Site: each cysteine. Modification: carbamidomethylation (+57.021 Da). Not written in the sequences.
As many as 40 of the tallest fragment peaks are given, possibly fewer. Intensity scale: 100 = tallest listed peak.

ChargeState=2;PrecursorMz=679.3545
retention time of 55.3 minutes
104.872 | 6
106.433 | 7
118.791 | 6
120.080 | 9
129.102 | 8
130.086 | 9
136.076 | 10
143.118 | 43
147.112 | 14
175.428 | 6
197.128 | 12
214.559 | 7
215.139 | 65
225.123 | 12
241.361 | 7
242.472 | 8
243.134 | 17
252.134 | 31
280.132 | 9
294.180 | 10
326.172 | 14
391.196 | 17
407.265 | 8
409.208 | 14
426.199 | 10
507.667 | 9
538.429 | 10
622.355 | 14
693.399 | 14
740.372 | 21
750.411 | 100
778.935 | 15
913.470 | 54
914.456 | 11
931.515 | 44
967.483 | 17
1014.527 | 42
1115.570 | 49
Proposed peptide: ELTTYGASQIFK (0.99)
Molecular formula: C62H96N14O20
Calculated monoisotopic mass: 1356.6925 Da
Matched intensity: 59%
Bond coverage: 9 of 11
Precursor neutral mass: 1356.694 Da
Stretches of unproven order: E1-L2, S8-Q9
What each peak is:
104.872 | 6 (n/a)
106.433 | 7 (n/a)
118.791 | 6 (n/a)
120.080 | 9 (imm(F))
129.102 | 8 (y1-H2O)
130.086 | 9 (y1-NH3)
136.076 | 10 (imm(Y))
143.118 | 43 (n/a)
147.112 | 14 (y1)
175.428 | 6 (n/a)
197.128 | 12 (n/a)
214.559 | 7 (n/a)
215.139 | 65 (a2)
225.123 | 12 (b2-H2O)
241.361 | 7 (n/a)
242.472 | 8 (n/a)
243.134 | 17 (b2)
252.134 | 31 (n/a)
280.132 | 9 (n/a)
294.180 | 10 (y2)
326.172 | 14 (b3-H2O)
391.196 | 17 (n/a)
407.265 | 8 (y3)
409.208 | 14 (n/a)
426.199 | 10 (n/a)
507.667 | 9 (n/a)
538.429 | 10 (n/a)
622.355 | 14 (y5)
693.399 | 14 (y6)
740.372 | 21 (n/a)
750.411 | 100 (y7)
778.935 | 15 (n/a)
913.470 | 54 (y8)
914.456 | 11 (n/a)
931.515 | 44 (n/a)
967.483 | 17 (n/a)
1014.527 | 42 (y9)
1115.570 | 49 (y10)

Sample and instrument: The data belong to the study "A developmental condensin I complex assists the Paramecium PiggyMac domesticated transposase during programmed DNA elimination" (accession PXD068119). The sample material stems from Paramecium tetraurelia. The proteins were cleaved with trypsin. Spectra were acquired on timsTOF Pro 2.